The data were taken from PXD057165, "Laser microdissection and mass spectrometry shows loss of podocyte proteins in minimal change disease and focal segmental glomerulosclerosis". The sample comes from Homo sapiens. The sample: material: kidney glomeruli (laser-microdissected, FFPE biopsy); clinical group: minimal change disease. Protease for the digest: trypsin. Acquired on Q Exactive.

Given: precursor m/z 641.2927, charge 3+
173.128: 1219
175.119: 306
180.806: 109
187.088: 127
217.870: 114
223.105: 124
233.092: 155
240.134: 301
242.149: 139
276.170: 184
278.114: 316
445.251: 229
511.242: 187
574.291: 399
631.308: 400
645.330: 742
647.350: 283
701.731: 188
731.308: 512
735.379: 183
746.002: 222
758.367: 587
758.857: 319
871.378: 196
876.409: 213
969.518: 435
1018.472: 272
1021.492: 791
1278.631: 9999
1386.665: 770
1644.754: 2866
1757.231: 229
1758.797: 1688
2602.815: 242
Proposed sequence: YNEEERAQQEAEAAQR (prob. 99%)
Molecular formula: C77H120N26O32 | Error: +0.0 ppm | Share of listed intensity explained: 29% | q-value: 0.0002 | Protein: Tubulin-folding cofactor B (TBCB, Q99426) | Residues: 133-148 | Protein's organism: Homo sapiens | Order not fixed by the main ion series: E5-E10, A13-Q15
Fragment matches:
175.119  y1 +R
445.251  y4 +AAQ
574.291  y5 +E
645.330  y6 +A
1386.665  y12
1644.754  y14 +EE
1758.797  y15 +N
278.114  b2 +YN